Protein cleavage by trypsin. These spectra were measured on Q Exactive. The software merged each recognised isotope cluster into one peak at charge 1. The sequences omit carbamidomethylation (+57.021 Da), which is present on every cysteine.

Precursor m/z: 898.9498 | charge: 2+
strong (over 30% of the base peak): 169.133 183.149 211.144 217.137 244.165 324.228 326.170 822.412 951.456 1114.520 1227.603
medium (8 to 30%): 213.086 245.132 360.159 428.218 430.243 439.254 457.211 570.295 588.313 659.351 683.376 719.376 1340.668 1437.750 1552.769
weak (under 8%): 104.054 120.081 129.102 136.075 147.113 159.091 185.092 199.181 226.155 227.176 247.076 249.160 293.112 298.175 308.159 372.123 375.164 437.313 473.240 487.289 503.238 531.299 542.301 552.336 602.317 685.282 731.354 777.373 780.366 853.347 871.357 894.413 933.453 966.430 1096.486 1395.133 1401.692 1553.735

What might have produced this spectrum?
LMDPLLYEYAGTWPK [99%]

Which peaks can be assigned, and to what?
104.054 Imm-M; 129.102 y1-H2O; 136.075 Imm-Y; 147.113 y1; 159.091 Imm-W; 183.149 int. PL-CO; 185.092 int. DP-CO; 199.181 int. LL-CO; 211.144 int. PL; 213.086 int. DP; 217.137 a2; 226.155 y2-H2O; 227.176 int. LL; 244.165 y2; 245.132 b2; 247.076 int. MD; 293.112 int. YE; 324.228 int. PLL; 326.170 int. DPL; 360.159 b3; 430.243 y3; 439.254 int. DPLL; 457.211 b4; 487.289 int. PLLY; 542.301 a5; 570.295 b5; 588.313 y5; 659.351 y6; 683.376 b6; 719.376 y12++; 822.412 y7; 933.453 y8-H2O; 951.456 y8; 1114.520 y9; 1227.603 y10; 1437.750 y12; 1552.769 y13; 1553.735 b13